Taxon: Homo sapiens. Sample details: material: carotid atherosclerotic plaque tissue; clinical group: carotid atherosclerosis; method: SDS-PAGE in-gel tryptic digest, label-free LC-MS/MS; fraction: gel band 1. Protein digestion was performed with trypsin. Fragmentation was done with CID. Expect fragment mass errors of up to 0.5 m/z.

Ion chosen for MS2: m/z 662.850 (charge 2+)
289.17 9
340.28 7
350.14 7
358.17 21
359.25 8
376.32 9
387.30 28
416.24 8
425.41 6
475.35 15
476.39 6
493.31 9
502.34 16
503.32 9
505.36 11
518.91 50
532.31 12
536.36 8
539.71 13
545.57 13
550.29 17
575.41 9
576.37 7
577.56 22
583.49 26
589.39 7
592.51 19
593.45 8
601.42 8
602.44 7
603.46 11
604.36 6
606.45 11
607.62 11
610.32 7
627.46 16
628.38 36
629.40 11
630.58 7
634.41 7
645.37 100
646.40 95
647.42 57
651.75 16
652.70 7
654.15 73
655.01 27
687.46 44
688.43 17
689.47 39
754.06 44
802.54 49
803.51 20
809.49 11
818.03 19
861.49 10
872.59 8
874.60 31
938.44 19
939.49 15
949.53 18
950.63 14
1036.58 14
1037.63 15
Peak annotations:
  289.17 b2
  358.17 b3-18
  359.25 b3-18 iso1
  376.32 b3
  387.30 y3
  475.35 y8(2+)
  502.34 y4
  505.36 b4-18
  518.91 y9(2+)
  592.51 y10(2+)
  610.32 a5
  654.15 p-18(2+)
  687.46 y6
  688.43 y6 iso1
  802.54 y7
  803.51 y7 iso1
  938.44 b8
  949.53 y8
  1036.58 y9
  1037.63 b9
Likeliest peptide: [Formyl]-IFSFDGKDVLR
Posterior probability: 0.80